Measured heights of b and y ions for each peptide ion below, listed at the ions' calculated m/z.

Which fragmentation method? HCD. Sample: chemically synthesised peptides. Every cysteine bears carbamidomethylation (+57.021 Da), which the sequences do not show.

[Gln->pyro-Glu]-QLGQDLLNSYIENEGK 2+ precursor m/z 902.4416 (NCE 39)
147.113 170 y1
204.134 330 y2
225.123 200 b2
282.145 60 b3
333.177 140 y3
410.203 250 b4
447.220 300 y4
525.230 999 b5
576.262 320 y5
638.314 110 b6
689.346 210 y6
852.410 80 y7
939.442 70 y8
1053.485 110 y9
1166.569 60 y10
1357.663 40 b12

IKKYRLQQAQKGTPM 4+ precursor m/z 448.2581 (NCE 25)
150.058 180 y1
242.186 50 b2
247.111 180 y2
353.554 20 b8^3
377.233 20 b9^3
462.617 20 b11^3
465.798 20 b7^2
481.625 20 b12^3
515.307 999 b13^3
529.827 50 b8^2
547.658 210 b14^3
565.346 40 b9^2
629.375 80 b10^2
661.334 20 y6
693.422 40 b11^2
721.933 20 b12^2

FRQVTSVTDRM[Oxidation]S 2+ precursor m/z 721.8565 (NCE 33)
253.085 120 y2
304.177 320 b2
409.186 420 y3
432.235 50 b3
531.304 130 b4
595.817 929 b10^2
625.261 90 y5
632.352 80 b5
669.335 310 b11^2
719.383 80 b6
811.361 180 y7
818.452 350 b7
912.409 250 y8
919.500 150 b8
1011.478 130 y9
1034.526 999 b9
1139.536 180 y10

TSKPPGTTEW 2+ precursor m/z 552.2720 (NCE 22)
159.095 110 immonium W
189.087 260 b2
205.097 819 y1
317.182 200 b3
334.140 110 y2
385.706 30 b8^2
414.235 40 b4
435.187 60 y3
450.227 250 b9^2
458.232 70 y8^2
501.748 40 y9^2
511.287 10 b5
568.309 20 b6
593.257 10 y5
669.357 140 b7
690.309 60 y6
770.404 250 b8
787.362 759 y7
899.447 999 b9
915.457 460 y8
1002.489 110 y9

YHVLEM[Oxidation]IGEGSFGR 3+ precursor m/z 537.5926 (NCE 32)
175.119 90 y1
232.140 110 y2
233.624 20 y4^2
301.130 300 b2
321.666 40 b5^2
379.209 130 y3
395.184 270 b6^2
400.198 270 b3
451.726 20 b7^2
466.241 150 y4
480.236 20 b8^2
513.282 150 b4
523.262 929 y5
642.325 410 b5
652.305 480 y6
709.326 999 y7
789.360 639 b6
822.410 150 y8
902.444 50 b7
959.466 50 b8
969.446 10 y9

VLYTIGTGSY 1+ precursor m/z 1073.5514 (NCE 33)
182.081 129 y1
213.160 999 b2
269.113 161 y2
326.135 129 y3
376.223 451 b3
427.182 113 y4
477.271 790 b4
484.204 290 y5
590.355 64 b5
597.288 306 y6
647.376 81 b6
698.336 113 y7
748.424 32 b7
861.399 16 y8

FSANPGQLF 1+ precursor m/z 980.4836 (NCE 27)
166.086 10 y1
235.108 20 b2
407.229 20 y3
420.188 80 b4
517.241 30 b5
561.303 999 y5
574.262 60 b6
675.346 80 y6
702.321 170 b7
815.405 210 b8

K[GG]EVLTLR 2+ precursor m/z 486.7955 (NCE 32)
175.119 160 y1
288.203 70 y2
372.188 70 b2
389.251 250 y3
471.256 110 b3
502.335 470 y4
584.340 20 b4
601.403 999 y5
685.388 10 b5
730.446 599 y6

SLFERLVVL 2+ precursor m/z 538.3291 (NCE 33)
132.102 220 y1
201.123 210 b2
231.170 270 y2
317.171 40 b5^2
348.192 10 b3
373.713 40 b6^2
599.424 70 y5
633.336 170 b5
728.466 190 y6
746.420 360 b6
845.488 759 b7
875.535 999 y7
944.556 290 b8

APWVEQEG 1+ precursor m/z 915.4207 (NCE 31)
169.097 210 b2
205.082 40 y2
333.140 90 y3
355.176 999 b3
454.245 450 b4
462.183 40 y4
561.251 50 y5
583.287 330 b5
711.346 180 b6
840.389 90 b7
844.384 70 y7

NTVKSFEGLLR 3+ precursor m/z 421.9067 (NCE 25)
175.119 110 y1
201.147 50 y3^2
216.098 140 b2
229.658 50 y4^2
288.203 380 y2
294.179 20 y5^2
315.166 20 b3
401.287 120 y3
411.229 30 y7^2
458.309 999 y4
475.277 370 y8^2
524.811 430 y9^2
530.293 20 b5
575.335 210 y10^2
587.351 200 y5
677.362 20 b6
734.420 90 y6
821.452 330 y7
863.426 10 b8
949.547 30 y8

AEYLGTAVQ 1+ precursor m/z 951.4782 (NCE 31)
147.076 370 y1
201.087 360 b2
246.145 400 y2
364.150 999 b3
475.251 120 y5
477.234 170 b4
534.256 110 b5
588.335 80 y6
635.304 140 b6
706.341 220 b7
805.409 70 b8